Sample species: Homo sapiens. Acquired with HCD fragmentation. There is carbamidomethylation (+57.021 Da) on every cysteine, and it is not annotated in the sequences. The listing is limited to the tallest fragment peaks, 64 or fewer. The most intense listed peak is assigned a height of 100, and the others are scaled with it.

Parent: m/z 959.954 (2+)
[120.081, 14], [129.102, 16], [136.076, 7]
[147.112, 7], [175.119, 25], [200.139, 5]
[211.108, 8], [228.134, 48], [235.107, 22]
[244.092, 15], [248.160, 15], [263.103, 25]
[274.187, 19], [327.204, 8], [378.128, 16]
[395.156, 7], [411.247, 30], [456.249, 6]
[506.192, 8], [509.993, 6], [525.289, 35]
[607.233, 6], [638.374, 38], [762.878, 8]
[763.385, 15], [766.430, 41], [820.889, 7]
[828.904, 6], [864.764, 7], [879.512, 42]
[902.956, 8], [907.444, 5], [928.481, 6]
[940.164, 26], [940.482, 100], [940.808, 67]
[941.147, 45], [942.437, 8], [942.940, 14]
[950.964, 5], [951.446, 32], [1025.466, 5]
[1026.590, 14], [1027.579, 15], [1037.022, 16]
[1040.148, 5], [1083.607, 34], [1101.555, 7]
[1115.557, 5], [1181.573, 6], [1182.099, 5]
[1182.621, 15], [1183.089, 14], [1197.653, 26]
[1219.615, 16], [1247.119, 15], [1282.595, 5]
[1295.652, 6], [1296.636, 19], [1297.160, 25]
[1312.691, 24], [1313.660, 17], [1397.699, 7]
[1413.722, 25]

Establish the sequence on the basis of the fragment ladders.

Neutral precursor mass: 1917.893 Da, from m/z 959.954 at charge 2+.

y series from the C-terminal end, starting value H2O + H+ (19.018):
y1 175.119: +156.101 = R
y2 274.187: +99.068 = V
y3 411.247: +137.060 = H
y4 525.289: +114.042 = N
y5 638.374: +113.085 = L/I
y6 766.430: +128.056 = Q
y7 879.512: +113.082 = L/I
y8 1026.590: +147.078 = F
y9 1083.607: +57.017 = G
y10 1197.653: +114.046 = N
y11 1312.691: +115.038 = D
y12 1413.722: +101.031 = T
Step from the last y ion to MH+: 505.18 = residues left unassigned

From the N-terminus, the b series, with one proton (1.007) as its origin:
b2 263.103: +262.096 = perhaps D + F, or M + M (order unknown)
b3 378.128: +115.025 = D
b4 506.192: +128.064 = Q
b5 607.233: +101.041 = T

That gives [262.096 Da]DQTDNGFLQLNHVR; these steps do not settle the rest. Mass does not tell L from I, so L stands for either.

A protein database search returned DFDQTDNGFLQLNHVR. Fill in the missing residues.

DF weighs 262.095, for the gap of 262.096.
Whole peptide: calculated 1917.897 Da, measured 1917.893.

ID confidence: 99%
Fragment matches: 120.081 Imm-F, 175.119 y1, 200.139 int(LN-CO), 228.134 int(LN), 235.107 a2, 244.092 int(DQ), 263.103 b2, 274.187 y2, 378.128 b3, 411.247 y3, 506.192 b4, 525.289 y4, 607.233 b5, 638.374 y5, 762.878 y13-NH3++, 766.430 y6, 828.904 y14++, 879.512 y7, 951.446 precursor-NH3++, 1026.590 y8, 1083.607 y9, 1197.653 y10, 1295.652 y11-NH3, 1312.691 y11, 1413.722 y12